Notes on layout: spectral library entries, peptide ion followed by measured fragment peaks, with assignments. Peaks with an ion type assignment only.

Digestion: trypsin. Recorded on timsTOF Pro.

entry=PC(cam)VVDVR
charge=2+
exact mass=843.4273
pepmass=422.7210
230.097(31) "a2"
257.164(79) "y2-NH3"
258.094(194) "b2"
274.191(760) "y2"
357.163(37) "b3"
365.185(46) "y6-H2O++"
371.206(41) "y3-H2O"
372.190(55) "y3-NH3"
389.214(63) "y3"
471.255(67) "y4-NH3"
488.281(209) "y4"
587.353(493) "y5"
730.355(60) "y6-NH3"
747.384(999) "y6"
Estimated probability: 0.99

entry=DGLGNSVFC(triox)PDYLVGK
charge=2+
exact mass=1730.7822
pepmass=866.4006
303.205(63) "y3"
416.287(357) "y4"
440.174(47) "b5-NH3"
457.205(60) "b5"
526.229(35) "b6-H2O"
527.210(45) "b6-NH3"
544.234(51) "b6"
579.350(120) "y5"
625.294(212) "b7-H2O"
626.274(62) "b7-NH3"
643.306(135) "b7"
694.384(52) "y6"
773.352(116) "b8-NH3"
790.372(277) "b8"
791.431(999) "y7"
923.363(35) "b9-H2O"
941.368(135) "b9"
942.427(199) "y8"
1089.494(77) "y9"
1316.515(38) "b12"
1429.606(36) "b13"
1731.785(131) "prec"
Estimated probability: 0.90